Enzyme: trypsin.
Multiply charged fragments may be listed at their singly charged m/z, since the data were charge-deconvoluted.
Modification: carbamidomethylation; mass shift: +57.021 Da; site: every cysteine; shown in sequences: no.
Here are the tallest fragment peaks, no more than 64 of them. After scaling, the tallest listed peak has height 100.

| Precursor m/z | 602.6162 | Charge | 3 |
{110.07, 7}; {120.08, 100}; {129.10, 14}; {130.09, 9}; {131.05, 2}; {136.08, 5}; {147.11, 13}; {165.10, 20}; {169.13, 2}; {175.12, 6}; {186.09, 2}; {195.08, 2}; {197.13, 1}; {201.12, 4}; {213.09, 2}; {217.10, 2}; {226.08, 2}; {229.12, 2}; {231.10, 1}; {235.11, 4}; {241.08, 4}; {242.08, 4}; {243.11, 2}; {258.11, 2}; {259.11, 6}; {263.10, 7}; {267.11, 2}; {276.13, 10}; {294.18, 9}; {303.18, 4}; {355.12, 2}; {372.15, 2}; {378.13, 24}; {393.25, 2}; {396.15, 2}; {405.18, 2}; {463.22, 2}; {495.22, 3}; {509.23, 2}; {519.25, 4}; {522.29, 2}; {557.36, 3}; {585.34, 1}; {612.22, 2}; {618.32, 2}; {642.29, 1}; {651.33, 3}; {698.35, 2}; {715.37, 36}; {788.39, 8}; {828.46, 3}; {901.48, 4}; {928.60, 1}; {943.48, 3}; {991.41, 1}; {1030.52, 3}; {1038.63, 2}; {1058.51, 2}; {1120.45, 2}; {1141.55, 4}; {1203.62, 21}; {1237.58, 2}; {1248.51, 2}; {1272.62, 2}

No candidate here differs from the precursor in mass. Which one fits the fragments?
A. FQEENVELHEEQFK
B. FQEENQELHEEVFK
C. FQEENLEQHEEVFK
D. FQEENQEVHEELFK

B; FQEENQELHEEVFK.

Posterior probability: 0.99
Explained peaks: 147.11 [y1] | 294.18 [y2] | 393.25 [y3] | 197.13 [y3²⁺] | 522.29 [y4] | 651.33 [y5] | 788.39 [y6] | 901.48 [y7] | 1030.52 [y8] | 1272.62 [y10] | 276.13 [b2] | 405.18 [b3] | 129.10 [y1-H2O] | 130.09 [y1-NH3] | 1141.55 [y9-NH3] | 259.11 [b2-NH3] | 201.12 [internal-EV-CO] | 229.12 [internal-EV] | 243.11 [internal-NQ] | 258.11 [internal-QE] | 267.11 [internal-HE] | 372.15 [internal-ENQ] | 396.15 [internal-HEE] | 495.22 [internal-HEEV] | 509.23 [internal-ELHE] | 110.07 [H immonium] | 120.08 [F immonium]